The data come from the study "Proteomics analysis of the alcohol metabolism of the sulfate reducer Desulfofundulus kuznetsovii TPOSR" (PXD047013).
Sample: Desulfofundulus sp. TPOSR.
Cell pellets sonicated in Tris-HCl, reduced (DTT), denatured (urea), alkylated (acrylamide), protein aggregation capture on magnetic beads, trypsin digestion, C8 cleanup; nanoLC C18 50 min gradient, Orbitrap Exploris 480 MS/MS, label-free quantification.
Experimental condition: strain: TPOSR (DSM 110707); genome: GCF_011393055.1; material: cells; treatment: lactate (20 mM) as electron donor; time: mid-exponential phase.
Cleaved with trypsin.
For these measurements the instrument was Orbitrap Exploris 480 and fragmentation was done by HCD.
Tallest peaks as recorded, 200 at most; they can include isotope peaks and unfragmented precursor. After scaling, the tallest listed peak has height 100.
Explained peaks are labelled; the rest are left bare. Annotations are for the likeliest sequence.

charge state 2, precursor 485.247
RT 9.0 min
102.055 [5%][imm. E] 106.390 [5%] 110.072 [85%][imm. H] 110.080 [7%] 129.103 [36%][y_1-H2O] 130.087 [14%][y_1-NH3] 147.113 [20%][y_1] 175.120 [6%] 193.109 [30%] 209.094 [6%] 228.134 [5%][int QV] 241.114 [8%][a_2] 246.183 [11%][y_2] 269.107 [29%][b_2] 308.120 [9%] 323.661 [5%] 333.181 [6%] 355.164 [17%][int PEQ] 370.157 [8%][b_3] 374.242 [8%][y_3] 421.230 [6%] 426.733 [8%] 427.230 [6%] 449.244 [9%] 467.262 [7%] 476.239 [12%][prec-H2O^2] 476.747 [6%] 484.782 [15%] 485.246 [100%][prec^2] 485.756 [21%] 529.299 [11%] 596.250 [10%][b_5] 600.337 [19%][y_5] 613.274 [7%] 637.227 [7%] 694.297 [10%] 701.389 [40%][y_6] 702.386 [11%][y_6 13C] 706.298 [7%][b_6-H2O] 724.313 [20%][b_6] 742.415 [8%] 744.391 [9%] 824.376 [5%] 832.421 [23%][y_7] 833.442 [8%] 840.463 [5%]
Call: HMTPEQVK
Est. probability: 99%
PTMs: none | Theoretical neutral mass: 968.4750 Da | Bond coverage: 6 of 7 | Protein match: Dissimilatory adenylylsulfate reductase alpha subunit (SAMN02745219_01758, A0A1M6GJN9) | Residues: 316-323